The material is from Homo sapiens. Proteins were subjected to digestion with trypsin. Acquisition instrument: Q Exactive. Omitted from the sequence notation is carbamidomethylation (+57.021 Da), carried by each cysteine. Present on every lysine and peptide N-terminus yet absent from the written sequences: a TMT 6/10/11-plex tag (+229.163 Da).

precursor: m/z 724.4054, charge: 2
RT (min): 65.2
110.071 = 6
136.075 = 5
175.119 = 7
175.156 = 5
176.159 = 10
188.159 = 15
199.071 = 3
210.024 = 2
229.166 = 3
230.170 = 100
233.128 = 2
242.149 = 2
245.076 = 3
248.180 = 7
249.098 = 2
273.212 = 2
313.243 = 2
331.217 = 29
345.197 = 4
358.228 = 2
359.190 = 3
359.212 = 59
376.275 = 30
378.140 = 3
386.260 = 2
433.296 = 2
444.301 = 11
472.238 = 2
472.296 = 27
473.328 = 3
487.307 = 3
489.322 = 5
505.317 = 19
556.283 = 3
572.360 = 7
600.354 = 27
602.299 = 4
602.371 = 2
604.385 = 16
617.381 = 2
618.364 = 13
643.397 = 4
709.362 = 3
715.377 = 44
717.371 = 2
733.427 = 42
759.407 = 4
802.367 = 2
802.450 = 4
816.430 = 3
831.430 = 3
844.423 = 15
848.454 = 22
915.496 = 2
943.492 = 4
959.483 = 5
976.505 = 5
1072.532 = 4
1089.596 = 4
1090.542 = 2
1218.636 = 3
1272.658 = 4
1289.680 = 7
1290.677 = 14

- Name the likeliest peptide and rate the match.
  ELQN[Deamidated]EVEK, probability 99%

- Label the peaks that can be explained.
  m/z 376.275: y1 +K
m/z 505.317: y2 +E
m/z 604.385: y3 +V
m/z 733.427: y4 +E
m/z 848.454: y5 +N[Deamidated]
m/z 976.505: y6 +Q
m/z 1089.596: y7 +L
m/z 359.212: b1 +E
m/z 472.296: b2 +L
m/z 600.354: b3 +Q
m/z 715.377: b4 +N[Deamidated]
m/z 844.423: b5 +E
m/z 943.492: b6 +V
m/z 1072.532: b7 +E
m/z 487.307: y2-H2O
m/z 831.430: y5-NH3
m/z 959.483: y6-NH3
m/z 331.217: a1
m/z 444.301: a2
m/z 572.360: a3
m/z 816.430: a5
m/z 915.496: a6
m/z 242.149: internal-LQ
m/z 245.076: internal-N[Deamidated]E
m/z 230.170: tag ion

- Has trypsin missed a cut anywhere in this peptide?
  Zero missed sites.

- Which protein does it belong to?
  Polyadenylate-binding protein 2 (PABPN1, Q86U42), residues 138 to 145 (shared; other genes: 1).

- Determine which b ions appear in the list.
  b1, b2, b3, b4, b5, b6 and b7.